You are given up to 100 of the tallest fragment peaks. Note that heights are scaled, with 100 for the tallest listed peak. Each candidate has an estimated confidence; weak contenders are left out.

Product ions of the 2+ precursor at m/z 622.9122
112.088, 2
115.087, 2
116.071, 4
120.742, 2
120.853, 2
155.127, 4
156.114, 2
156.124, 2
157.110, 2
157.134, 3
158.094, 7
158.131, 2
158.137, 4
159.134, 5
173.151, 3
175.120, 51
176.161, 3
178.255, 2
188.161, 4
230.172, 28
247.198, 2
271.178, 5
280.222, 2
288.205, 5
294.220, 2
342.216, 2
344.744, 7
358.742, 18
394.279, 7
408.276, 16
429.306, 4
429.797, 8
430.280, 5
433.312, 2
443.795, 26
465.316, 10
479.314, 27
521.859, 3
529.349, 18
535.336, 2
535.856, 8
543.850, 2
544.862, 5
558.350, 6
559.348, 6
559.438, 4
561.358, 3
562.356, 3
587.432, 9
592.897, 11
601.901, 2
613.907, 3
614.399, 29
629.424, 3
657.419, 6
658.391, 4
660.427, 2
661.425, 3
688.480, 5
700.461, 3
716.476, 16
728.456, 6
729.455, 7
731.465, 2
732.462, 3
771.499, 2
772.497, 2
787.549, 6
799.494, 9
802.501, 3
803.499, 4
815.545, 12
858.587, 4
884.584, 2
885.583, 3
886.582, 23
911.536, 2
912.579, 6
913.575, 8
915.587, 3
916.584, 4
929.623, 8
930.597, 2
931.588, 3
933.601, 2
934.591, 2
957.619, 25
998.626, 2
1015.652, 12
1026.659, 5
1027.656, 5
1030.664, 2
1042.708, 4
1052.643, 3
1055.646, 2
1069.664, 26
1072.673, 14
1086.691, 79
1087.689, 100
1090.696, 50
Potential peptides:
- (+229.16)-K(+229.16)EVAALR, probability 0.99
Modifications: a TMT 6/10/11-plex tag on the N-terminus and a TMT 6/10/11-plex tag on K1; Chemical formula: C50[13C]8H103N13[15N]2O14; Monoisotopic mass: 1243.8018 Da; Matched intensity: 37%; Bond coverage: 6 of 6; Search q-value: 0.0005; Observed mass: 1243.810 Da; Order not shown by the fragments: none
Peaks accounted for: 112.088 [immonium R-NH3]; 157.110 [y1-H2O+]; 158.094 [y1-NH3+]; 175.120 [y1+]; 230.172 [intact tag]; 271.178 [y2-NH3+]; 288.205 [y2+]; 342.216 [y3-NH3+]; 430.280 [y4+]; 443.795 [b4++]; 479.314 [b5++]; 529.349 [y5+]; 535.856 [b6++]; 559.438 [a1+]; 587.432 [b1+]; 613.907 [parent-H2O++]; 614.399 [parent-NH3++]; 658.391 [y6+]; 688.480 [a2+]; 716.476 [b2+]; 787.549 [a3+]; 815.545 [b3+]; 858.587 [a4+]; 886.582 [b4+]; 929.623 [a5+]; 957.619 [b5+]

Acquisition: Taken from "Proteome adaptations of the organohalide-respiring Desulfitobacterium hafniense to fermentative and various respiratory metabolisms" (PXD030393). The sample comes from Desulfitobacterium hafniense DCB-2. Sample conditions: strain: DCB-2; material: cells; extract: OFF-Gel peptide fraction; fraction: 12. Enzyme used for proteolysis: trypsin. Instrument: Orbitrap Fusion Lumos; fragmentation: HCD.